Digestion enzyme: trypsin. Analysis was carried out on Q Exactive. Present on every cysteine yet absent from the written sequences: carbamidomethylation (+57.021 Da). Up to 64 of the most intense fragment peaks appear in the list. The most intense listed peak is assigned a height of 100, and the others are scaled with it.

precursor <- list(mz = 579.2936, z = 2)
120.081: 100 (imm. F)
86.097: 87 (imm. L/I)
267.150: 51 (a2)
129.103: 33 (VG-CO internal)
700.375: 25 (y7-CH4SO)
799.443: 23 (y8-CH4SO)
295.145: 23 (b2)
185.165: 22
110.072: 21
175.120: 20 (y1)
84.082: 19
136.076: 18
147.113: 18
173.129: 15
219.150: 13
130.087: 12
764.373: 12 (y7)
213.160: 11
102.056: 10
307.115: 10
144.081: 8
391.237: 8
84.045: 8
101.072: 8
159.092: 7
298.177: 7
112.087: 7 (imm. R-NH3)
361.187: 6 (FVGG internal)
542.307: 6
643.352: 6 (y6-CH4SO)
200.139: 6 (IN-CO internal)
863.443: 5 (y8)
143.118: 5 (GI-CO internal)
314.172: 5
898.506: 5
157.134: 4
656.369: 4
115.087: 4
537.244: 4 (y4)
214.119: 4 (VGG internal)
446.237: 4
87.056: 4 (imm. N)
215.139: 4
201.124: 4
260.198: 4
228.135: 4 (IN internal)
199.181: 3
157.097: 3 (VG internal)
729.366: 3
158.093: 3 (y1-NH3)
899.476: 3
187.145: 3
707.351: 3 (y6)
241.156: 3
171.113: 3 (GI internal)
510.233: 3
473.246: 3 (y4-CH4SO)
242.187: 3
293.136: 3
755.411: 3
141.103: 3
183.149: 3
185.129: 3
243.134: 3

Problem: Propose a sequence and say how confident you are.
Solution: FFVGGINTM[+15.9949]R
Match probability: 99%
Runners-up: nothing close

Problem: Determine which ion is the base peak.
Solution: Peak at m/z 120.081, assigned imm. F: the immonium ion of phenylalanine.